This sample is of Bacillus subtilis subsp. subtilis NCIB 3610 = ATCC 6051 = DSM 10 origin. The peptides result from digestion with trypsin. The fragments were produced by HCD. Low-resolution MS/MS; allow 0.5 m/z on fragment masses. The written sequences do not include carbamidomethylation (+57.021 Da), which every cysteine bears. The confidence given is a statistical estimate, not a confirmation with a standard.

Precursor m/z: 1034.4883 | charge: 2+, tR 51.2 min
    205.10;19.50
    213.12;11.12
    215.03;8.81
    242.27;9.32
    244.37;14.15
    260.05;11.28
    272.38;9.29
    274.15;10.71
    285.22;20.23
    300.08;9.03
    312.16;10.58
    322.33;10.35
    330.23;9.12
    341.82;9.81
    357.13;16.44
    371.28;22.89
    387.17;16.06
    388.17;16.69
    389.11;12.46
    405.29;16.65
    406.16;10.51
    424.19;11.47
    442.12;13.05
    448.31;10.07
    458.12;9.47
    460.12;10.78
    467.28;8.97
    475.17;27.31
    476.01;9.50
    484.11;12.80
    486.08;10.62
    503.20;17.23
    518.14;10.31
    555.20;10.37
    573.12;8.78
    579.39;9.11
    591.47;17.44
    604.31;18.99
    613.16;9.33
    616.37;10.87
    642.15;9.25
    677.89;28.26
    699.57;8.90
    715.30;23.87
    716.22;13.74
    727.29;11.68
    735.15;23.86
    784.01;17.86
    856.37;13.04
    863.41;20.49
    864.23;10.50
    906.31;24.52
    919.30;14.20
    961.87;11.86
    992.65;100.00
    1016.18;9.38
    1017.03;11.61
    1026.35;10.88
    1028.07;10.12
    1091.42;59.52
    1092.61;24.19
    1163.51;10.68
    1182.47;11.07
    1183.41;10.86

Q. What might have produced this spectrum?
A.
1) GFLGTDDASLVEQMEGGSVR, 99%

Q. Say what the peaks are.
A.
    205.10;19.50 [b2]
    213.12;11.12 [?]
    215.03;8.81 [?]
    242.27;9.32 [?]
    244.37;14.15 [?]
    260.05;11.28 [?]
    272.38;9.29 [?]
    274.15;10.71 [y2]
    285.22;20.23 [?]
    300.08;9.03 [b3-H2O]
    312.16;10.58 [?]
    322.33;10.35 [?]
    330.23;9.12 [?]
    341.82;9.81 [?]
    357.13;16.44 [b4-H2O]
    371.28;22.89 [?]
    387.17;16.06 [?]
    388.17;16.69 [?]
    389.11;12.46 [?]
    405.29;16.65 [?]
    406.16;10.51 [?]
    424.19;11.47 [?]
    442.12;13.05 [?]
    448.31;10.07 [a5]
    458.12;9.47 [b5-H2O or y5-NH3]
    460.12;10.78 [?]
    467.28;8.97 [?]
    475.17;27.31 [y5]
    476.01;9.50 [y5 M+1]
    484.11;12.80 [?]
    486.08;10.62 [?]
    503.20;17.23 [?]
    518.14;10.31 [?]
    555.20;10.37 [?]
    573.12;8.78 [b6-H2O]
    579.39;9.11 [?]
    591.47;17.44 [b6]
    604.31;18.99 [y6]
    613.16;9.33 [?]
    616.37;10.87 [?]
    642.15;9.25 [?]
    677.89;28.26 [?]
    699.57;8.90 [?]
    715.30;23.87 [?]
    716.22;13.74 [?]
    727.29;11.68 [?]
    735.15;23.86 [y7]
    784.01;17.86 [?]
    856.37;13.04 [?]
    863.41;20.49 [y8]
    864.23;10.50 [?]
    906.31;24.52 [?]
    919.30;14.20 [?]
    961.87;11.86 [?]
    992.65;100.00 [y9]
    1016.18;9.38 [?]
    1017.03;11.61 [?]
    1026.35;10.88 [?]
    1028.07;10.12 [?]
    1091.42;59.52 [y10]
    1092.61;24.19 [y10 M+1]
    1163.51;10.68 [?]
    1182.47;11.07 [?]
    1183.41;10.86 [?]

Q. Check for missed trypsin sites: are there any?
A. No, none.